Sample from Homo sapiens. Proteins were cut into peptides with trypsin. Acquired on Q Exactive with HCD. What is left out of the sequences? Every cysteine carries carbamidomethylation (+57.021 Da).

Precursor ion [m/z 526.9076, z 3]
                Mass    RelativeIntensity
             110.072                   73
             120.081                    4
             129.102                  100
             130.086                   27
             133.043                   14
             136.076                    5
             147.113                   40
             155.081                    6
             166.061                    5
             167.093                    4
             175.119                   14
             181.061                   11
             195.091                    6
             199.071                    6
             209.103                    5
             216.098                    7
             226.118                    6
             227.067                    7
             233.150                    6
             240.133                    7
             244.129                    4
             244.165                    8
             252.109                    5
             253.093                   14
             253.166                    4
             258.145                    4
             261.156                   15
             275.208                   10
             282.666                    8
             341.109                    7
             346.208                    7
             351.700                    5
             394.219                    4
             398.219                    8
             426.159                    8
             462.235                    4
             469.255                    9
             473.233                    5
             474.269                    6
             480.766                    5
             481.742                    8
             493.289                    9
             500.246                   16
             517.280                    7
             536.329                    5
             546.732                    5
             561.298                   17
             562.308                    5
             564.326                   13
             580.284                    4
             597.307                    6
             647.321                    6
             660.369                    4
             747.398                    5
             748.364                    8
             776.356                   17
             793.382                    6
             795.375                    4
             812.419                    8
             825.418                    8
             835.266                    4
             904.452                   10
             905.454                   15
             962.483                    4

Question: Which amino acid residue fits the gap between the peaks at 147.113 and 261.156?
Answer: The difference is 114.043, which corresponds to asparagine (N), residue mass 114.043.

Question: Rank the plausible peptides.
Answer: QDNCVHDLQAHNK [0.99]

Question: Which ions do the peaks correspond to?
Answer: 110.07 immonium H | 129.10 y1-H2O | 130.09 y1-NH3 | 133.04 immonium C(cam) | 147.11 y1 | 216.10 a2 | 227.07 b2-NH3 | 244.13 y2-NH3 | 261.16 y2 | 341.11 b3-NH3 | 398.22 y3 | 426.16 b7-H2O²⁺ | 469.26 y4 | 473.23 y8-NH3²⁺ | 481.74 y8²⁺ | 546.73 b9-H2O²⁺ | 580.28 y5-NH3 | 597.31 y5 | 825.42 y7 | 962.48 y8

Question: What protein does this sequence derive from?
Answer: F-box-like/WD repeat-containing protein TBL1XR1 (TBL1XR1, Q9BZK7), residues 380 to 392.

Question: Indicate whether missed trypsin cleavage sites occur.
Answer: Zero.